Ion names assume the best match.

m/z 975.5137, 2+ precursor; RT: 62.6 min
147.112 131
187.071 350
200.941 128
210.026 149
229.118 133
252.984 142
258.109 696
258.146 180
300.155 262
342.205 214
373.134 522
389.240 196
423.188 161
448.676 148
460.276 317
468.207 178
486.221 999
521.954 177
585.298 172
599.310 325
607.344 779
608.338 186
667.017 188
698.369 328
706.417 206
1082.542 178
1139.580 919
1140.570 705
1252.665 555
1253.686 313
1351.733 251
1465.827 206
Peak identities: y1 147.112; y3 389.240; y4 460.276; y5 607.344; y6 706.417; y10 1082.542; y11 1139.580; y12 1252.665; y13 1351.733; b2 229.118; b3 300.155; b5 486.221; b6 599.310; b7 698.369; y2-H2O 258.146; b5-H2O 468.207; internal-DA 187.071; internal-AGE 258.109; internal-EIV 342.205; internal-DAGE 373.134
Putative peptide: LDAGEIVIGDGGFVFALEK, secure
Theoretical neutral mass: 1949.0146 Da | Mass error: -0.9 ppm | Share of listed intensity explained: 74% | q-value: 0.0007 | From protein: Betaine--homocysteine S-methyltransferase 1 (bhmt, A0A1S3LST5) | Protein positions: 16-34 | Organism: Salmo salar | Neutral mass: 1949.013 Da

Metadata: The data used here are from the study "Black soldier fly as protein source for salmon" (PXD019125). This one is from Salmo salar. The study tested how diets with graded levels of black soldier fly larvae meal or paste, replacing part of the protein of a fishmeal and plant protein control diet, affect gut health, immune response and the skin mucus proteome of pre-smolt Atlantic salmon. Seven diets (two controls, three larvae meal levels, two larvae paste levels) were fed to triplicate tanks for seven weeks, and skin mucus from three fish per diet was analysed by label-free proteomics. Sample details: material: skin mucus; time: 7 weeks of feeding. The digest was prepared with trypsin. The fragmentation method was HCD, and the measurements were made on Q Exactive.